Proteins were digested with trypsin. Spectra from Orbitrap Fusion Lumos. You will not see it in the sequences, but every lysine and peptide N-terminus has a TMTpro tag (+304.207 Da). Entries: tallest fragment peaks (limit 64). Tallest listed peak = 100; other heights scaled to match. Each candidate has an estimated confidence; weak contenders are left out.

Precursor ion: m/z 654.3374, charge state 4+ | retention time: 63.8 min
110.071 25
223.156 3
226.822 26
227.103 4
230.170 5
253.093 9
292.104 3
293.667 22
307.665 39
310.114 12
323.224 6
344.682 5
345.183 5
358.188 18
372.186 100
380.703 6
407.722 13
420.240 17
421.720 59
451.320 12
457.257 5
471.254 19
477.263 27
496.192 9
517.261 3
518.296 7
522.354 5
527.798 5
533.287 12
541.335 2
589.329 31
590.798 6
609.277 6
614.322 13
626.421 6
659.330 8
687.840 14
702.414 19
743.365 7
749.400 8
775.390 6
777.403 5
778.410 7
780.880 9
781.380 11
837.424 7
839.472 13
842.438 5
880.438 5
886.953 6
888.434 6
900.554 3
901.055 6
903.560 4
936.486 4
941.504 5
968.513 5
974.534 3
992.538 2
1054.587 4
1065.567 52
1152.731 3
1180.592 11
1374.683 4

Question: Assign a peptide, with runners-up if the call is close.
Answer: N[+0.9840]GHEVVLWGHDPEHIATLER, very high, 98%

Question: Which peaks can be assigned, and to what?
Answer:
110.071  imm H
227.103  internal-PE
253.093  internal-HD
307.665  b3++
310.114  internal-GHD
372.186  b4++
420.240  b1
421.720  b5++
471.254  b6++
477.263  b2
496.192  internal-WGHD
517.261  b11+++
518.296  y4
527.798  b7++
533.287  y9++
589.329  y5
590.798  y10++
614.322  b3
659.330  y11++
687.840  y12++
702.414  y6
743.365  b4
775.390  b11++
780.880  y13++
781.380  y13++ isotope
837.424  y14++
839.472  y7
842.438  b5
886.953  y15++
888.434  b13++
936.486  y16++
941.504  b6
968.513  y8
1054.587  b7
1065.567  y9
1180.592  y10
1374.683  y12

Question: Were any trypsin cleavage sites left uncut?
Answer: No missed cleavages.

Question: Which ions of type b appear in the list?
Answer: b1, b2, b3, b4, b5, b6, b7, b11 and b13.

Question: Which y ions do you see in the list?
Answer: y4, y5, y6, y7, y8, y9, y10, y11, y12, y13, y14, y15 and y16.

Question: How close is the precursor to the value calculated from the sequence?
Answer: A theoretical m/z of 654.3388 puts the error at -2.1 ppm.